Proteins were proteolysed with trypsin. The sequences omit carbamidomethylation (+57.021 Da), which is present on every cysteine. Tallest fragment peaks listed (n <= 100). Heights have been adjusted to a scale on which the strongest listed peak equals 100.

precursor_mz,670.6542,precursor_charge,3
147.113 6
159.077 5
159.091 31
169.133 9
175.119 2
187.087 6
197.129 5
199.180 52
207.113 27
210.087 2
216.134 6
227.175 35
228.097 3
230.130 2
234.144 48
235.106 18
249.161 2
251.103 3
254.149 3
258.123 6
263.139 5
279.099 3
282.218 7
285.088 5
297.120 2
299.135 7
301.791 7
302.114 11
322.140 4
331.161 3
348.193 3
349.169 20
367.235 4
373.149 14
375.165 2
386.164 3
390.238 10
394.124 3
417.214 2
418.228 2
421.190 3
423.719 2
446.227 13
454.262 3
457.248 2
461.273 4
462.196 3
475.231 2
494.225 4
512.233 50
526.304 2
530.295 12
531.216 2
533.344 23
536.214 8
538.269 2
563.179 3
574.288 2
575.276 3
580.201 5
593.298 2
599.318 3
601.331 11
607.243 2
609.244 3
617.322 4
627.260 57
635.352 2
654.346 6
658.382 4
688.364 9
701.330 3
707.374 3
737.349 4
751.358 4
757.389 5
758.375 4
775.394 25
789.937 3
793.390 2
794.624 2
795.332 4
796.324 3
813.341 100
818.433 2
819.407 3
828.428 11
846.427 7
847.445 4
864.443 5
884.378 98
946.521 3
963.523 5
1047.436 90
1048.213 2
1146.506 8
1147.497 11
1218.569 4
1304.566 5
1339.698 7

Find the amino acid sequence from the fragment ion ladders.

The precursor has m/z 670.6542 and charge 3+, which gives a neutral mass of 2008.941 Da.

Reading the y ions from the C-terminus, with water plus a proton (19.018) as the start:
y1 147.113: +128.095 = K
y2 234.144: +87.031 = S
y3 349.169: +115.025 = D
y4 512.233: +163.064 = Y
y5 627.260: +115.027 = D
y6 813.341: +186.081 = W
y7 884.378: +71.037 = A
y8 1047.436: +163.058 = Y
y9 1146.506: +99.070 = V
y11 1304.566: +158.060 = maybe A + S, or G + T; order not shown
How far from the last y ion to MH+? 705.38 = a stretch of undetermined residues

In the b series, reading runs from the N-terminus and begins at a proton (1.007):
b2 227.175: +226.168 = a mass that would fit L/I + L/I
b3 390.238: +163.063 = Y
b4 461.273: +71.035 = A
b 864.443: +403.170 = a stretch of undetermined residues
b 963.523: +99.080 = V

Across the two ladders, b 461.273 to the complement of y 1304.566: 245.12 = a stretch of undetermined residues

So far the sequence reads <gap 226.168>YA<gap 245.12><gap 158.060>VYAWDYDSK, with masses in place of the unread parts.

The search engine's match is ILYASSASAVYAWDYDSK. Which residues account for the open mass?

- IL: calculated 226.168, observed 226.168
- SSA: calculated 245.101, observed 245.12
- SA: calculated 158.069, observed 158.060
Its calculated mass is 2008.942 Da, and the precursor gives 2008.941.

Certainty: 99%
Assigned peaks: y6 = 813.341 | y7 = 884.378 | y8 = 1047.436 | y5 = 627.260 | a2 = 199.180 | y4 = 512.233 | y2 = 234.144 | b2 = 227.175 | imm(W) = 159.091 | int YA-CO = 207.113 | b8-H2O = 775.394 | y3 = 349.169 | int YA = 235.106 | int AWD = 373.149 | b5-H2O = 530.295 | int WD = 302.114 | b3 = 390.238 | b7-H2O = 688.364 | y9 = 1146.506 | int YAWD = 536.214 | b9-H2O = 846.427 | y2-H2O = 216.134 | y1 = 147.113 | int AW = 258.123 | int WDYD = 580.201 | y11 = 1304.566 | b9 = 864.443 | int VY = 263.139 | b10 = 963.523 | int AS = 159.077 | b4 = 461.273 | b6-H2O = 617.322 | y4-H2O = 494.225 | int YAS = 322.140 | y6-H2O = 795.332 | y3-H2O = 331.161 | int DY = 279.099 | y6-NH3 = 796.324 | int DYD = 394.124 | int DY-CO = 251.103 | int LYA = 348.193 | y5-H2O = 609.244 | int AW-CO = 230.130